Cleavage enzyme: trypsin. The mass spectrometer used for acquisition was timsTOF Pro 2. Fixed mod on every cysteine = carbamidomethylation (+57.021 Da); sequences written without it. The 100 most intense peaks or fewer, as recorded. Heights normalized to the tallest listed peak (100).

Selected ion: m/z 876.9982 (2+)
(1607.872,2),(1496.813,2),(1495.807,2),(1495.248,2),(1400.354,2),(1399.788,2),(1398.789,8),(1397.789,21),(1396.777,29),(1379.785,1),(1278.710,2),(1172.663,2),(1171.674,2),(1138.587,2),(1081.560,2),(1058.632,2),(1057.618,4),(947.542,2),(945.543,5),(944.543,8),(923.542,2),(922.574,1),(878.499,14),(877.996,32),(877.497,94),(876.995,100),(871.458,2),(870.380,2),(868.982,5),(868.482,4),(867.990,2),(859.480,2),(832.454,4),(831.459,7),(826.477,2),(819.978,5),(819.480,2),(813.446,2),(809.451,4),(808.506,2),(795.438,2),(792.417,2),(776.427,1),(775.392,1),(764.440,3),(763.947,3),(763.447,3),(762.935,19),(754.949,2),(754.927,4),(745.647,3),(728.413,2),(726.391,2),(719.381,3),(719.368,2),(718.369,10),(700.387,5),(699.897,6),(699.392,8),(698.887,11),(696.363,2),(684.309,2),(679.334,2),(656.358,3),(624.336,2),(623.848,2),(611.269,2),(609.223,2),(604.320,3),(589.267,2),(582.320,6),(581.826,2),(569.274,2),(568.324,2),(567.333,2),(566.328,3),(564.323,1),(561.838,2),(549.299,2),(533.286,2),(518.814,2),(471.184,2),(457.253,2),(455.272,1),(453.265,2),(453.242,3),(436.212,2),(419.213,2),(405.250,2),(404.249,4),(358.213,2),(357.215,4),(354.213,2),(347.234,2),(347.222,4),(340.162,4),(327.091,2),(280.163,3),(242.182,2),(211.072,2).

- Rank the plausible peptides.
  #1 DLKPQNLLINAEGSIK (near certain, 99%)

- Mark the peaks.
  877.00 -> precursor++ | 877.50 -> precursor++ iso1 | 878.00 -> precursor++ iso2 | 1396.78 -> y13 | 1397.79 -> y13 iso1 | 762.94 -> y14++ | 878.50 -> precursor++ iso3 | 698.89 -> y13++ | 718.37 -> y7 | 1398.79 -> y13 iso2 | 699.39 -> y13++ iso1 | 944.54 -> y9 | 831.46 -> y8 | 699.90 -> y13++ iso2 | 582.32 -> b5 | 868.98 -> precursor-NH3++ iso1 | 945.54 -> y9 iso1 | 340.16 -> internal-PQN | 1057.62 -> y10 | 868.48 -> precursor-NH3++ | 404.25 -> y4 | 357.22 -> b3 | 809.45 -> b7 | 604.32 -> y6 | 453.24 -> internal-PQNL | 566.33 -> b10-H2O++ | 533.29 -> y5 | 405.25 -> y4 iso1 | 867.99 -> precursor-H2O++ | 813.45 -> y8-H2O | 719.37 -> y7 iso1 | 819.48 -> y15++ | 696.36 -> b6 | 347.23 -> y3 | 453.27 -> b8-NH3++ | 679.33 -> b6-NH3 | 795.44 -> b15-NH3++ | 792.42 -> b7-NH3 | 1171.67 -> y11 | 354.21 -> internal-KPQ | 1399.79 -> y13 iso3 | 564.32 -> b5-H2O

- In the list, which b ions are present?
  b3, b5, b6 and b7.